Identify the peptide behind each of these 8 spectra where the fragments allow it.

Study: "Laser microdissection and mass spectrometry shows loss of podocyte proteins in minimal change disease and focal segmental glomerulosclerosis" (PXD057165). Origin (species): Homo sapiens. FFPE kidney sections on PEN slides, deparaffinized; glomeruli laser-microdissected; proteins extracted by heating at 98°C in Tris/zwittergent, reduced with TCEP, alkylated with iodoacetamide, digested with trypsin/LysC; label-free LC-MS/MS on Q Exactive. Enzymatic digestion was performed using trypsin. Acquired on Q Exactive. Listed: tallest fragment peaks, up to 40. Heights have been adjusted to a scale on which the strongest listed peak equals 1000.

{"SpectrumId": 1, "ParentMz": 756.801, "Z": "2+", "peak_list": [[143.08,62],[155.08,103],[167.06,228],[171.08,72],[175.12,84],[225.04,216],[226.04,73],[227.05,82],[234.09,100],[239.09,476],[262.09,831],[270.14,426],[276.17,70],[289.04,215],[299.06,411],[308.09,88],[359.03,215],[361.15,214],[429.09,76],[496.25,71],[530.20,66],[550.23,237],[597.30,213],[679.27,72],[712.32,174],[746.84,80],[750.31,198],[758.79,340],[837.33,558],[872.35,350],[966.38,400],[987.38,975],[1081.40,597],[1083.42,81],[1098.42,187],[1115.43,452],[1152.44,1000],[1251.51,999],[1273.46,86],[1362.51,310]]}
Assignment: unknown

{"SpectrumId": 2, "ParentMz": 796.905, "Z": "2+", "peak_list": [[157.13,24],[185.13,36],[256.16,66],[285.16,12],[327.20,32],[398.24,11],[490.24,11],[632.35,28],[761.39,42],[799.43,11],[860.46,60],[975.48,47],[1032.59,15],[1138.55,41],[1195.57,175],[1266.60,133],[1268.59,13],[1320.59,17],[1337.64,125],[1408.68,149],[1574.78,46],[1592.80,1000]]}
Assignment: ALAAAGYDVEK(+14.02)NNSR
P(correct): 90%
Calculated monoisotopic mass: 1591.7954 Da
Bonds covered: 10 of 14
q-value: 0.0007
Assigned peaks:
490.24	y4
632.35	y5
761.39	y6
860.46	y7
975.48	y8
1138.55	y9
1195.57	y10
1266.60	y11
1337.64	y12
1408.68	y13
185.13	b2
256.16	b3
327.20	b4
398.24	b5
157.13	a2
1592.80	p

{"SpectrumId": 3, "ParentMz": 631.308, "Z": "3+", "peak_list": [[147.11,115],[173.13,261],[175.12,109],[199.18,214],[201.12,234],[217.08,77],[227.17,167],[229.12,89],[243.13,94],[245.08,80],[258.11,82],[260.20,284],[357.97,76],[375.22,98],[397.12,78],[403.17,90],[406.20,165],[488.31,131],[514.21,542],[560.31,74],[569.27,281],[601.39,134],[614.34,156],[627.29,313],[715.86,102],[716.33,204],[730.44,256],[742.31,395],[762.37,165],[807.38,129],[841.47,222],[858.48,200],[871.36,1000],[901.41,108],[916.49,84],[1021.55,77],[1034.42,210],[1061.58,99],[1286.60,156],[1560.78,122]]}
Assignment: M(+15.99)QQQLD(-18.01)EYQELLDIK
P(correct): 20%
Also possible: M(+15.99)QQQLDE(-18.01)YQELLDIK [5%]
Assigned peaks, assuming the first:
147.11	y1
260.20	y2
375.22	y3
488.31	y4
601.39	y5
730.44	y6
858.48	y7
1021.55	y8
742.31	b6
871.36	b7
1034.42	b8
841.47	y7-NH3
514.21	b4-H2O
627.29	b5-H2O
199.18	internal-LL-CO
201.12	internal-LD-CO
227.17	internal-LL
229.12	internal-LD
243.13	internal-EL
258.11	internal-QE

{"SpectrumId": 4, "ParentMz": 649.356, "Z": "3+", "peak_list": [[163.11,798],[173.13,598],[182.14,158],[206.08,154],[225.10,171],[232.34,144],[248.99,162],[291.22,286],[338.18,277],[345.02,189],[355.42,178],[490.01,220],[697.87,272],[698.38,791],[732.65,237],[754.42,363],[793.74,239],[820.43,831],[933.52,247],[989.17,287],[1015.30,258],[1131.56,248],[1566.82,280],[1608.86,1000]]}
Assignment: unidentified

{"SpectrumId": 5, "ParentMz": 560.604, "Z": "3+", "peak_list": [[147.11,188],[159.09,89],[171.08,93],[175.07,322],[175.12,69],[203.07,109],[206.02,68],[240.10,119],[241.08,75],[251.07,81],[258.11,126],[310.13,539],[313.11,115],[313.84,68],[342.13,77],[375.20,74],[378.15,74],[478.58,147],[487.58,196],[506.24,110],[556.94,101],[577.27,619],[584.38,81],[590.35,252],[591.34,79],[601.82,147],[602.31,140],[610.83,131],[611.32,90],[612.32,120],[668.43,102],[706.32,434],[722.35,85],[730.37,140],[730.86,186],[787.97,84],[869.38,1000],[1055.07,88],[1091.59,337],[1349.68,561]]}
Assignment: DSQEEEK(+14.02)TEALTSAK
P(correct): 25%
Also possible: DSQEEE(+14.02)KTEALTSAK [5%]; DSQEEEKTE(+14.02)ALTSAK [5%]
Assigned peaks, assuming the first:
147.11	y1
590.35	y6
1091.59	y10
610.83	y11²⁺
1349.68	y12
203.07	b2
601.82	y11-H2O²⁺
602.31	y11-NH3²⁺
730.37	y13-H2O²⁺
730.86	y13-NH3²⁺
313.11	b3-H2O
175.07	a2

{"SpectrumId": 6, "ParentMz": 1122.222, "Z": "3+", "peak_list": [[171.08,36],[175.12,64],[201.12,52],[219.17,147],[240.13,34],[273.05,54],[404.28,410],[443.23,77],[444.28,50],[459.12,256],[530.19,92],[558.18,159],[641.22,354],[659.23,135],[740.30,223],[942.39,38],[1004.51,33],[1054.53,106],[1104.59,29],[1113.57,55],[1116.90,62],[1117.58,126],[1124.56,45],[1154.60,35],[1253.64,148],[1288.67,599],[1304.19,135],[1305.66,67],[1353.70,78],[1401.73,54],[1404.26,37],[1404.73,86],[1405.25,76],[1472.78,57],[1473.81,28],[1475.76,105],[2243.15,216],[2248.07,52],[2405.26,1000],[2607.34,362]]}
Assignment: C(+39.99)EEGVTVTTPSLSGAGSYLALPALTNTHHELR
P(correct): 40%
Assigned peaks:
175.12	y1
1288.67	y11
1472.78	y13
1054.53	y20²⁺
1154.60	y22²⁺
2405.26	y23
1253.64	y24²⁺
2607.34	y25
1304.19	y25²⁺
1353.70	y26²⁺
1404.26	y27²⁺
273.05	b2
459.12	b4
558.18	b5
659.23	b6
641.22	b6-H2O
740.30	b7-H2O
942.39	b9-H2O
530.19	a5
201.12	internal-VT

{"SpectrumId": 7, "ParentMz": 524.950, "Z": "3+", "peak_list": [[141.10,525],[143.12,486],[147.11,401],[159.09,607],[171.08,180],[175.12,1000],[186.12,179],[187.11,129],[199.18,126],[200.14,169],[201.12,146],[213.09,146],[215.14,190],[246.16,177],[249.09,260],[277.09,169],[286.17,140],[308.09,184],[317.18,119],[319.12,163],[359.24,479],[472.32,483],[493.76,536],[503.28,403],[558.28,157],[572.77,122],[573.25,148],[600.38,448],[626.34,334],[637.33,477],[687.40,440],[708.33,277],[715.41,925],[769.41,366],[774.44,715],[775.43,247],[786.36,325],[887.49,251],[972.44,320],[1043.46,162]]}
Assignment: GK(+14.02)TEQQTADQLLAR
P(correct): 70%
Also possible: GKTE(+14.02)QQTADQLLAR [15%]
Source protein: Laminin subunit gamma-1 (LAMC1, P11047)
Assigned peaks, assuming the first:
175.12	y1
246.16	y2
359.24	y3
472.32	y4
600.38	y5
715.41	y6
887.49	y8
200.14	b2
558.28	b5

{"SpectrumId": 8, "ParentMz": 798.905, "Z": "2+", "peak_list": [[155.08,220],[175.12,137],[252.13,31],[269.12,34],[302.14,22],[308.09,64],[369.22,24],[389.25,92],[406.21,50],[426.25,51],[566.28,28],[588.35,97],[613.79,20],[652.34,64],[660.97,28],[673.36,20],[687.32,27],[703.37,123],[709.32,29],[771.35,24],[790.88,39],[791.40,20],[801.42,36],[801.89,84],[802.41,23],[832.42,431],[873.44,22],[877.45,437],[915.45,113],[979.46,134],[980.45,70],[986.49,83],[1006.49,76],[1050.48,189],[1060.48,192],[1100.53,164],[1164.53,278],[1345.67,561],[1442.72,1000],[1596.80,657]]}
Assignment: GPPPELQ(+0.98)PQPEGPPR
P(correct): 99%
Calculated monoisotopic mass: 1595.7944 Da
Bonds covered: 8 of 14
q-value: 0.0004
Source protein: Laminin subunit alpha-5 (LAMA5, O15230)
Assigned peaks:
175.12	y1
369.22	y3
426.25	y4
652.34	y6
877.45	y8
1006.49	y9
1345.67	y12
1442.72	y13
155.08	b2
252.13	b3
1596.80	p
566.28	internal-PPELQ(+0.98)